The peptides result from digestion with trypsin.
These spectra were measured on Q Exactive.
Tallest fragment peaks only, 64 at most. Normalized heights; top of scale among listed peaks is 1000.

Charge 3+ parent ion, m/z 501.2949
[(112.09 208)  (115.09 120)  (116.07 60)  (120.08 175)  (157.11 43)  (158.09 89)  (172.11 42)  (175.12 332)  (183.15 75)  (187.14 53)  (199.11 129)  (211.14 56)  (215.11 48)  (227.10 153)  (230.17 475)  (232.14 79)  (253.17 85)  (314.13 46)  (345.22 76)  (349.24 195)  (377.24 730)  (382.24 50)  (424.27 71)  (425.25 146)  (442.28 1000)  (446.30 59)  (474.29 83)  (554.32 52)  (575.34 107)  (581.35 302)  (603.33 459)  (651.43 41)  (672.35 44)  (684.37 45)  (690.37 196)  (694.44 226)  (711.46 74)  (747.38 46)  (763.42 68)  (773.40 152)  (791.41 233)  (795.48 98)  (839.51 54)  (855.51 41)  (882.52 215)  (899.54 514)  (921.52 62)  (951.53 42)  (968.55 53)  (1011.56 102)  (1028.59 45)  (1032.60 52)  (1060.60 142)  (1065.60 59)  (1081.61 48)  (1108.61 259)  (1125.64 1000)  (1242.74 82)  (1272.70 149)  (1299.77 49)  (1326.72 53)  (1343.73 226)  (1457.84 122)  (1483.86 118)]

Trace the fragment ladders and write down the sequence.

In neutral form, the 3+ precursor at m/z 501.2949 has a mass of 1500.863 Da.

The y-ion series, read from the C-terminus, with a start of 19.018 (water plus a proton):
y1 175.12: +156.10 = R
y2 232.14: +57.02 = G
y3 345.22: +113.08 = L/I
y4 442.28: +97.06 = P
y6 711.46: +269.18 = possibly L/I + R (order not shown)
y8 899.54: +188.08 = possibly G + M, or S + T (order not shown)
y9 1028.59: +129.05 = E
y10 1125.64: +97.05 = P
Last y -> MH+ (whole peptide): 376.23 = F with the terminal +229.16

The b ladder begins at 1.007 (a proton) and is read from the N-terminus:
b1 377.24: +376.23 = F with the terminal +229.16
b2 474.29: +97.05 = P
b3 603.33: +129.04 = E
b4 690.37: +87.04 = S
b5 791.41: +101.04 = T
b7 1060.60: +269.19 = possibly L/I + R (order not shown)

What the steps support is [+229.1629]-FPEST<269.19>PLGR; they leave the rest open. Each L may be isoleucine.

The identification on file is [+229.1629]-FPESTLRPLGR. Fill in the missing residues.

269.19 Da is LR, whose residues add up to 269.185.
Total: 1500.862 Da calculated, 1500.863 Da from the precursor.

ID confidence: 99%
Fragment assignments: imm R-NH3 (112.09) | imm F (120.08) | y1-H2O (157.11) | y1-NH3 (158.09) | y1 (175.12) | int PL-CO (183.15) | int PE-CO (199.11) | int PL (211.14) | y2-NH3 (215.11) | int PE (227.10) | cleaved tag (230.17) | y2 (232.14) | int PES (314.13) | y3 (345.22) | a1 (349.24) | b1 (377.24) | y4-H2O (424.27) | y4-NH3 (425.25) | y4 (442.28) | a2 (446.30) | b2 (474.29) | y10-H2O++ (554.32) | a3 (575.34) | y5-NH3 (581.35) | b3 (603.33) | b4-H2O (672.35) | int PESTLR (684.37) | b4 (690.37) | y6-NH3 (694.44) | y6 (711.46) | a5 (763.42) | b5-H2O (773.40) | b5 (791.41) | y7-NH3 (795.48) | y8-NH3 (882.52) | y8 (899.54) | y9-NH3 (1011.56) | y9 (1028.59) | a7 (1032.60) | b7 (1060.60) | y10-NH3 (1108.61) | y10 (1125.64)